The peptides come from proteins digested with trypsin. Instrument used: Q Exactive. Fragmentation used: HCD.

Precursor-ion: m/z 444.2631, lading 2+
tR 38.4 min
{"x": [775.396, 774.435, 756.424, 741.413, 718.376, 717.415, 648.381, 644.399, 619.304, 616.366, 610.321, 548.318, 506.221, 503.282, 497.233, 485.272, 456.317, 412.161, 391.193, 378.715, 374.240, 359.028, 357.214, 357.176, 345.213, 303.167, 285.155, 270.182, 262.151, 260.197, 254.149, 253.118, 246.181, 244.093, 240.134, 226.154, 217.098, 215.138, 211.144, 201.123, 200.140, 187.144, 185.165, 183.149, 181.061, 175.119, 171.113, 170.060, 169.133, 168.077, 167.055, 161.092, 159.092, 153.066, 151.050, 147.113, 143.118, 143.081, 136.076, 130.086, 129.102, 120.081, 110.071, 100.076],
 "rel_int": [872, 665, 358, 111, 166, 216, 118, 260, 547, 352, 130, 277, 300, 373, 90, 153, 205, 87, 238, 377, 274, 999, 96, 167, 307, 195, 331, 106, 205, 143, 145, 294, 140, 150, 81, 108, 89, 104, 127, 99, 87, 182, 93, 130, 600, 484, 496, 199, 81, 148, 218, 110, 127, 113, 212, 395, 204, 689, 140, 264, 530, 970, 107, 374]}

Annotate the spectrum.
774.44 y7, 129.10 y1-H2O, 171.11 b2, 147.11 y1, 378.72 y7-H2O++, 503.28 y4, 756.42 y7-H2O, 616.37 y5, 374.24 y3, 130.09 y1-NH3, 717.42 y6, 143.12 a2, 357.18 int LEN, 485.27 y4-H2O, 254.15 b3-H2O, 260.20 y2, 610.32 b6-H2O, 741.41 b7, 357.21 y3-NH3

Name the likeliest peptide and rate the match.
LGTLENIK
Chance of being right: 99%